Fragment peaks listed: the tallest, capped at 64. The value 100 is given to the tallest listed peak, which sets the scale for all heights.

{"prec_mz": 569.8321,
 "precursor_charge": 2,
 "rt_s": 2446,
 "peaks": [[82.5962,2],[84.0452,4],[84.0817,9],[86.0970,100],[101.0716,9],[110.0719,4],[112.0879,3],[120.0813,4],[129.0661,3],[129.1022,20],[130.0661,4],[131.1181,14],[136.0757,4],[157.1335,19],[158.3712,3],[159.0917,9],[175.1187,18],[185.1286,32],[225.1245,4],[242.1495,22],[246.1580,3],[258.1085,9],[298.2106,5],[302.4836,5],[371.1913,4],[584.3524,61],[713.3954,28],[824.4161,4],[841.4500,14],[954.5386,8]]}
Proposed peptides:
1) LALQEPGAIAR, 0.99
Modifications: none | Elemental formula: C50H87N15O15 | Theoretical neutral mass: 1137.6506 Da | Backbone bonds with an ion: 6 of 10 | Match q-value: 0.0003 | Residues whose order the peaks leave open: L1-A2, P6-I9
Identified fragments:
  86.10 imm(L/I)
  584.35 y6
  185.13 b2
  713.40 y7
  242.15 internal LQ
  157.13 a2
  175.12 y1
  841.45 y8
  101.07 imm(Q)
  258.11 internal QE
  954.54 y9
  298.21 b3
  371.19 internal LQE
  84.05 imm(E-H2O)
  129.07 internal GA
  246.16 y2
  112.09 imm(R-NH3)

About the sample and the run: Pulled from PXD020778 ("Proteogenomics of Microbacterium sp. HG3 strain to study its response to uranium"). The sample was prepared from Microbacterium sp. Sample conditions: strain: HG3. The enzyme used for digestion was trypsin. The spectra were recorded on Q Exactive HF.